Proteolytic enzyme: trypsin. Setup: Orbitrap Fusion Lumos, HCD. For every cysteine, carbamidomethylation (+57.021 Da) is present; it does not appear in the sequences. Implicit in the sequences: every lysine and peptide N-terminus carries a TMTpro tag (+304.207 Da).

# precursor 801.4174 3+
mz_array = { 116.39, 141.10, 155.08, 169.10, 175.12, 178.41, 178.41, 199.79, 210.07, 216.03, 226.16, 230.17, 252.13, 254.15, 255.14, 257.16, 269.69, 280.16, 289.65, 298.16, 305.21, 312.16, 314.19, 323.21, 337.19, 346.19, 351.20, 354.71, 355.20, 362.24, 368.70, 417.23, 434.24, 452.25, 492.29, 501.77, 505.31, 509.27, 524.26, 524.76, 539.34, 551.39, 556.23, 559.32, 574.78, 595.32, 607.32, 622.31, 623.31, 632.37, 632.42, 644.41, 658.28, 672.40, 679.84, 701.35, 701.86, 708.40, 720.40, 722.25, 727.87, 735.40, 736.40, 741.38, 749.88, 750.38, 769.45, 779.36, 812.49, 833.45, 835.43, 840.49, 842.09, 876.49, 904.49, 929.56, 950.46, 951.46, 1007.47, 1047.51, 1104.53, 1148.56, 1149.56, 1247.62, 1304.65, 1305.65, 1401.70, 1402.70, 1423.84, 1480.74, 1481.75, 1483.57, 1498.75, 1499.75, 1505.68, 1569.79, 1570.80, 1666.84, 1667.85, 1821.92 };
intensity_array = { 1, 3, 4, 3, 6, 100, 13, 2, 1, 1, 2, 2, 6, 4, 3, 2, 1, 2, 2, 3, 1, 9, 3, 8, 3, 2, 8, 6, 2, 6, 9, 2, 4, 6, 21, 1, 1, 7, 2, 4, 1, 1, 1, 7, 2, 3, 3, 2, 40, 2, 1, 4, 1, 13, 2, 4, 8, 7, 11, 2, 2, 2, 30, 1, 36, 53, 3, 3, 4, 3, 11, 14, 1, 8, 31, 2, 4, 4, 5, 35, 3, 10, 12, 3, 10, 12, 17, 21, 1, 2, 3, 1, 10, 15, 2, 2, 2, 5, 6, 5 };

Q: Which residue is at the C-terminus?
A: Arginine (R).

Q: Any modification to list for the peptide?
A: Yes. Mods: oxidation on M2.

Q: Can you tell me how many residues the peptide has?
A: 20 residues.

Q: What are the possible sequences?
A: {"GM[+15.9949]NLPAPPGVTPDDLDAFVR": "very strong"}

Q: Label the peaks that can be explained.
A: 175.12 = y(1) | 492.29 = y(4) | 607.32 = y(5) | 720.40 = y(6) | 835.43 = y(7) | 950.46 = y(8) | 1047.51 = y(9) | 524.26 = y(9)^2 | 1148.56 = y(10) | 574.78 = y(10)^2 | 1247.62 = y(11) | 1304.65 = y(12) | 1401.70 = y(13) | 701.35 = y(13)^2 | 1498.75 = y(14) | 749.88 = y(14)^2 | 1569.79 = y(15) | 1666.84 = y(16) | 362.24 = b(1) | 509.27 = b(2) | 623.31 = b(3) | 736.40 = b(4) | 833.45 = b(5) | 904.49 = b(6) | 257.16 = y(2)-NH3 | 1480.74 = y(14)-H2O | 559.32 = b(3)-CH4SO | 672.40 = b(4)-CH4SO | 769.45 = b(5)-CH4SO | 840.49 = b(6)-CH4SO | 595.32 = a(3) | 708.40 = a(4) | 876.49 = a(6) | 141.10 = internal PA-CO | 155.08 = internal PG | 169.10 = internal PA | 252.13 = internal PPG | 254.15 = internal PGV | 351.20 = internal PPGV | 355.20 = internal PGVT | 452.25 = internal PPGVT | 556.23 = internal PDDLD | 305.21 = cleaved tag | 750.38 = y(14)^2 13C | 951.46 = y(8) 13C | 1149.56 = y(10) 13C | 1305.65 = y(12) 13C | 1402.70 = y(13) 13C | 1481.75 = y(14)-H2O 13C | 1499.75 = y(14) 13C | 1570.80 = y(15) 13C | 1667.85 = y(16) 13C

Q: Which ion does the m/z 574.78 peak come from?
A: The peak at m/z 574.78 is the ion y(10)^2, which here means the last 10 residues (TPDDLDAFVR), charge 2+.